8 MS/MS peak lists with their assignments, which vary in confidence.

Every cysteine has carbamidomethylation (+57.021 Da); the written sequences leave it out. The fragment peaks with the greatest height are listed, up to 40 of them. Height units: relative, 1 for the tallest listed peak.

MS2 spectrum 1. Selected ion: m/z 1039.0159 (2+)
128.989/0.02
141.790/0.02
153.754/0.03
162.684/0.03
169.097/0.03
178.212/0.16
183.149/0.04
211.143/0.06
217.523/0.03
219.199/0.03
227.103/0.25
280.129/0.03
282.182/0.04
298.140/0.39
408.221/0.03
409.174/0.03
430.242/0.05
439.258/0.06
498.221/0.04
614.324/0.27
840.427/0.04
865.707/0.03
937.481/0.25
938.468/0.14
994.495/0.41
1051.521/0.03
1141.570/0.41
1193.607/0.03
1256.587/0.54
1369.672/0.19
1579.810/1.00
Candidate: EAPEAPLIDFGPPEPSPASR (98%)
Marked peaks:
ion	m/z
y15	1579.810
y12	1256.587
y11	1141.570
y10	994.495
b3	298.140
y6	614.324
internal PE	227.103
y9	937.481
y13	1369.672
internal PLID	439.258
internal PL	211.143
y4	430.242
y8	840.427
b5	498.221
internal PL-28	183.149
internal APL	282.182
b4-18	409.174
b3-18	280.129
internal AP	169.097

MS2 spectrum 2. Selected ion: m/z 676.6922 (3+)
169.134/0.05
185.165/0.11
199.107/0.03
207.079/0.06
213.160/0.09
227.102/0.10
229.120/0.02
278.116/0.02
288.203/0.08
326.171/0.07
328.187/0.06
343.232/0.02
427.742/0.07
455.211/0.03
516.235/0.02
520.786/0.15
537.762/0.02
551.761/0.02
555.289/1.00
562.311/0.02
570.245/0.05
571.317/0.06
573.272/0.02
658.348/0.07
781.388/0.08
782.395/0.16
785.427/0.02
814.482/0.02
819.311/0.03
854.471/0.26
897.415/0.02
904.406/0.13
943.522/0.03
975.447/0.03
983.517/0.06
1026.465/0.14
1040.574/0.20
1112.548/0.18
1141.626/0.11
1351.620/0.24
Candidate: IVDIFNTIEEPVNNSPVK (90%)
Marked peaks:
ion	m/z
y8	854.471
y10	1112.548
a2	185.165
b2	213.160
y6	658.348
internal EPV	326.171
y8^2	427.742
b3	328.187
y9	983.517
internal EEPV	455.211
b7-18	785.427
y3	343.232

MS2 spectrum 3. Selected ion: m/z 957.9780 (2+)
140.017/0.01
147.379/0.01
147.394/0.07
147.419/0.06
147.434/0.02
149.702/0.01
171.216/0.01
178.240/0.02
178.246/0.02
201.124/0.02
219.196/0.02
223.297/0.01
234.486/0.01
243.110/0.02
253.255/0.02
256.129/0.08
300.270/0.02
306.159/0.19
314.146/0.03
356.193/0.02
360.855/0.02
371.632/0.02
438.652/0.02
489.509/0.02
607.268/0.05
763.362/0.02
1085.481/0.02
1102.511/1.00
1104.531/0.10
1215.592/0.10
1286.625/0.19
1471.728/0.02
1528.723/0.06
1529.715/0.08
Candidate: VSSLGGQALPNQGVWDMR (90%)
Marked peaks:
ion	m/z
y9	1102.511
y2	306.159
y11	1286.625
y10	1215.592
b3-18	256.129
y14 iso1	1529.715
y14	1528.723
y4	607.268
internal GGQA	314.146
y6	763.362
y9-17	1085.481
internal LGGQ	356.193
y13	1471.728
internal NQ	243.110
internal SL	201.124

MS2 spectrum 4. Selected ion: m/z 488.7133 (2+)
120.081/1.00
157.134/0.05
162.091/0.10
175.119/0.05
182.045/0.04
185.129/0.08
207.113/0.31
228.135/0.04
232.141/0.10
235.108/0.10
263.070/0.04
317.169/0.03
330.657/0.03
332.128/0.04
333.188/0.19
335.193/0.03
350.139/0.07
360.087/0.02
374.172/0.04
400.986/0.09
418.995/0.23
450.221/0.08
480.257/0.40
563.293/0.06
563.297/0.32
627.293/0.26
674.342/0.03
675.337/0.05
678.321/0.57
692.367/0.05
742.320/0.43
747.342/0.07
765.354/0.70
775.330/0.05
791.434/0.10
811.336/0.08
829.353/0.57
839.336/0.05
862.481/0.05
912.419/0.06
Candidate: FSDM(ox)FTGR (99%)
Marked peaks:
ion	m/z
Imm-F	120.081
y7-64	765.354
y6-64	678.321
y7	829.353
y6	742.320
y4	480.257
a2	207.113
y5	627.293
y3	333.188
b2	235.108
y2	232.141
y7-18	811.336
b3	350.139
y5-64	563.293
y1	175.119
b3-18	332.128
internal DM(ox)	263.070

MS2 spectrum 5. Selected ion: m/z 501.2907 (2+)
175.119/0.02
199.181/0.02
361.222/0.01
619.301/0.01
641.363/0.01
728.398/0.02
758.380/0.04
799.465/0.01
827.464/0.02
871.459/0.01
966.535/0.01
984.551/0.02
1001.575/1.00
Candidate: LIREESVR (90%)
Marked peaks:
ion	m/z
prec	1001.575
y6-17	758.380
y1	175.119
b7	827.464
b6	728.398
a2	199.181
a7	799.465
y5	619.301
y3	361.222
y7-17	871.459
b5	641.363

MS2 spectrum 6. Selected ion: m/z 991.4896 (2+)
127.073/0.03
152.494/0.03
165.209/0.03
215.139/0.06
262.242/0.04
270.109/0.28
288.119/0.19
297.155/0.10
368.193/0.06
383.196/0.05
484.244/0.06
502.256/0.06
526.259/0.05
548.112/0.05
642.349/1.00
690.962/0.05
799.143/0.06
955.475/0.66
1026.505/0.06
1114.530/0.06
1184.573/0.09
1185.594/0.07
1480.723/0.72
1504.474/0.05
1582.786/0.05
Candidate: DATLTPAQASAPSEPPSVDK (90%)
Marked peaks:
ion	m/z
y6	642.349
y15	1480.723
y9	955.475
b3-18	270.109
b3	288.119
internal PAQ	297.155
y12	1184.573
y10	1026.505
internal TL	215.139
internal PAQA	368.193
b5-18	484.244
b5	502.256
internal PAQASA	526.259
b4-18	383.196

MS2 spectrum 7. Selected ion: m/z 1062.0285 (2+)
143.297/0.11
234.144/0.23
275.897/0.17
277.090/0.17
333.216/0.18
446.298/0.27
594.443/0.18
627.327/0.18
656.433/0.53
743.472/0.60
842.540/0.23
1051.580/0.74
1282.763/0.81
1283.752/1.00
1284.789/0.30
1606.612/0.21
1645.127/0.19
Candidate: SSSSSEM(ox)EPITEVSPILVSK (90%)
Marked peaks:
ion	m/z
y12	1282.763
y7	743.472
y6	656.433
y4	446.298
y8	842.540
y2	234.144
y3	333.216

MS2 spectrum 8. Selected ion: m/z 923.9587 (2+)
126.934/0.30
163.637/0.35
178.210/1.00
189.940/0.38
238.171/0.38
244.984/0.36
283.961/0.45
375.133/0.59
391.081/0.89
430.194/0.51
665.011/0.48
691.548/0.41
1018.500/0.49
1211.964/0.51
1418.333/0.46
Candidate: (ac)-MSGGLDILALNEEDVTK (60%)
Marked peaks:
ion	m/z
b4	375.133
y9	1018.500

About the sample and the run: Organisms in this study: Spodoptera frugiperda and Trichoplusia ni. Proteolysis: trypsin. Peaks come from MaxQuant's processed lists, in which most multiply charged fragments are given as 1+.